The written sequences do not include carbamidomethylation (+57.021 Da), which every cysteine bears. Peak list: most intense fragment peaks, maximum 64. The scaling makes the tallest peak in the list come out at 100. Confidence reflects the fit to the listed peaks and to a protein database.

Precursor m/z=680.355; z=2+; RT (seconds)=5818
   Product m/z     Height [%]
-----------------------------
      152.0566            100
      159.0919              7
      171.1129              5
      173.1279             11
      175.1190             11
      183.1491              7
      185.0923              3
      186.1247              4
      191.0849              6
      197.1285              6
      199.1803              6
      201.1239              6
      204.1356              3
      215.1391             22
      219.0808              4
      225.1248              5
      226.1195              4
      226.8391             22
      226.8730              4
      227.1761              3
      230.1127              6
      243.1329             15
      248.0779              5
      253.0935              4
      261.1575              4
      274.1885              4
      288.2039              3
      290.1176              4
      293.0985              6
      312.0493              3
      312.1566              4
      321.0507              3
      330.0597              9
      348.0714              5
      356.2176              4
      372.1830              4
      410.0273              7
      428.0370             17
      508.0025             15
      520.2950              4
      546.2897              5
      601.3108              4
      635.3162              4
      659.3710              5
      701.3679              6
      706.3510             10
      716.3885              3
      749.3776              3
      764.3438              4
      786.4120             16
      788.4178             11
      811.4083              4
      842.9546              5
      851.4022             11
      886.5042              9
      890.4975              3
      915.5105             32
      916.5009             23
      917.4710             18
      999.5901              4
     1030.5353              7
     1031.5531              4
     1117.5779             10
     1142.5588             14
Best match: ELSLEEIEEIR
Chance of being right: 0.99
Formula: C58H98N14O23
Share of listed intensity explained: 20%
Backbone bonds with an ion: 8 of 10
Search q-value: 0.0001
From protein: tRNA hydroxylation protein P (trhP, P76403)
Residues: 143-153
Annotated peaks:
175.1190 y1
215.1391 a2
225.1248 b2-H2O
243.1329 b2
288.2039 y2
312.1566 b3-H2O
546.2897 y4
659.3710 y5
788.4178 y6
917.4710 y7
1030.5353 y8
1117.5779 y9

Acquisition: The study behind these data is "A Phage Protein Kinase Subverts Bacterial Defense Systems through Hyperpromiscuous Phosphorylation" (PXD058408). Derived from Escherichia coli. The sample: material: cells. Digestion of the proteins employed trypsin. The fragments were produced by HCD.